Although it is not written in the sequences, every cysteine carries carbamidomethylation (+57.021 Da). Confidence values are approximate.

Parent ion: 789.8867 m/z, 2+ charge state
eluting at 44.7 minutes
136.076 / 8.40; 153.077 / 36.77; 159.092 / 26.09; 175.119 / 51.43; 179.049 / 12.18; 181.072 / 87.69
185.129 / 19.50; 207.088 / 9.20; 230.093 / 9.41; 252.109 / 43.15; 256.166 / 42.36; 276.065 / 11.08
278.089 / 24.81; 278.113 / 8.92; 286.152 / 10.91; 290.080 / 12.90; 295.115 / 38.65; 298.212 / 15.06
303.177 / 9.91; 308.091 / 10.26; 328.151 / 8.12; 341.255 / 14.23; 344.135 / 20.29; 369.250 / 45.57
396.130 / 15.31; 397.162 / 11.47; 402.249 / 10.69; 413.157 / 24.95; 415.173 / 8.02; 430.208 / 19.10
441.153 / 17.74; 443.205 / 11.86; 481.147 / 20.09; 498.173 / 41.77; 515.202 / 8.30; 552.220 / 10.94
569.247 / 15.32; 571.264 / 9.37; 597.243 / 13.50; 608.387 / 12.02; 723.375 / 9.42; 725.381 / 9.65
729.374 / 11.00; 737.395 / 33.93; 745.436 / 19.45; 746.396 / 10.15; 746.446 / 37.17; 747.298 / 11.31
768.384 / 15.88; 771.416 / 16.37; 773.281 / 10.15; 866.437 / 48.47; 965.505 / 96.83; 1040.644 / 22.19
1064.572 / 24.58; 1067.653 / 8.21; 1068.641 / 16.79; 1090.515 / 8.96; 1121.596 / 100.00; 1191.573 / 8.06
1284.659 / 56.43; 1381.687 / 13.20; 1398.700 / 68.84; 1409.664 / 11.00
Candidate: (carb)-HNYGVVESFTVQR
Est. probability: 99%
Modifications: carbamylation on the N-terminus
Molecular formula: C69H103N21O22
Calculated mass: 1577.7587 Da
Precursor error: +0.1 ppm
Taxon: Homo sapiens
Neutral mass: 1577.759 Da
Residues whose order the peaks leave open: S8-T10
Assignments:
- y(10), 1121.60
- y(8), 965.51
- b(1), 181.07
- y(12), 1398.70
- y(11), 1284.66
- y(1), 175.12
- y(7), 866.44
- int GVV, 256.17
- b(4)-NH3, 498.17
- b(2), 295.12
- a(1), 153.08
- y(6), 737.40
- b(2)-NH3, 278.09
- y(9), 1064.57
- b(3)-NH3, 441.15
- b(5)-NH3, 597.24
- y(12)-NH3, 1381.69
- y(2)-NH3, 286.15
- y(3), 402.25
- y(2), 303.18
- int NY, 278.11
- imm(Y), 136.08
- b(4), 515.20

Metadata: Taxon: Homo sapiens. The sample: clinical group: histologically normal; time: adult; material: monocytes; extract: basic reversed-phase peptide fractionation; method: basic reversed-phase fractionation, LTQ Orbitrap Elite; fraction: 12. Digestion protease: trypsin. Ion dissociation was performed by HCD.